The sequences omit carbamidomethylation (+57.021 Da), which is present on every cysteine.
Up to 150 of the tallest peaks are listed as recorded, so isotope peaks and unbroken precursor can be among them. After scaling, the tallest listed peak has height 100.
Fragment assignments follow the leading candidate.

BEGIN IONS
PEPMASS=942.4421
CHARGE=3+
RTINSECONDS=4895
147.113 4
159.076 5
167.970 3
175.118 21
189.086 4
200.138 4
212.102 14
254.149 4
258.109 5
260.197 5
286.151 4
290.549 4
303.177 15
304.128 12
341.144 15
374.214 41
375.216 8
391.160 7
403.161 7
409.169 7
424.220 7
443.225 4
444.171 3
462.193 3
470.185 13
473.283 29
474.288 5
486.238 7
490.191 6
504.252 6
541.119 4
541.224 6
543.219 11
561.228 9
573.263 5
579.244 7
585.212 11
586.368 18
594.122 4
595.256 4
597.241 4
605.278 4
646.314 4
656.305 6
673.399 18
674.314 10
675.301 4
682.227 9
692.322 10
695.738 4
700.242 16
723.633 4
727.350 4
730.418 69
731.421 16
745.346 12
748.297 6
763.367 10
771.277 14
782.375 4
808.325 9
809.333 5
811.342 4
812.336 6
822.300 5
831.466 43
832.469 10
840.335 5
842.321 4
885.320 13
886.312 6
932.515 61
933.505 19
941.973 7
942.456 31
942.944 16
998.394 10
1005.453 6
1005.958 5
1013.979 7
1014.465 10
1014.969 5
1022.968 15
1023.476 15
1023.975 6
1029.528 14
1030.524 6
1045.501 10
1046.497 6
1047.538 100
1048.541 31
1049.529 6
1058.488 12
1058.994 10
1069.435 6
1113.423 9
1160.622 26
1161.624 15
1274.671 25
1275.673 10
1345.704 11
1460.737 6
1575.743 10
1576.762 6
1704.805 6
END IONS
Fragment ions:
ion	m/z
b(2)	159.076
y(1)	175.118
internal ST	189.086
internal PN	212.102
y(2)-NH3	286.151
y(2)	303.177
b(3)-H2O	304.128
internal PNE	341.144
y(3)	374.214
y(3) isotope	375.216
b(4)-H2O	391.160
b(4)	409.169
internal PNEE	470.185
y(4)	473.283
y(4) isotope	474.288
b(6)-H2O	579.244
internal PNEED	585.212
y(5)	586.368
b(6)	597.241
y(6)	673.399
b(7)-H2O	692.322
internal PNEEDD	700.242
y(7)	730.418
y(7) isotope	731.421
b(8)-H2O	763.367
y(8)	831.466
y(8) isotope	832.469
y(9)	932.515
y(19)-H2O++	1013.979
y(19)-NH3++	1014.465
y(19)-NH3++ isotope	1014.969
y(19)++	1022.968
y(19)++ isotope	1023.476
y(19)++ 2nd isotope	1023.975
y(10)-H2O	1029.528
y(10)-H2O isotope	1030.524
y(10)	1047.538
y(10) isotope	1048.541
y(20)++	1058.488
y(20)++ isotope	1058.994
y(11)	1160.622
y(11) isotope	1161.624
y(12)	1274.671
y(12) isotope	1275.673
y(13)	1345.704
y(14)	1460.737
y(15)	1575.743
y(16)	1704.805
Proposed peptide: ASYSTSIAPNEEDDANLDTTGSLVAQR
Est. probability: 0.99
Precursor error: +1.6 ppm
Backbone bonds with an ion: 21 of 26

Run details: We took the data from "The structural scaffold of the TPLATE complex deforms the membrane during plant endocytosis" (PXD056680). Derived from Arabidopsis thaliana. Digested with trypsin.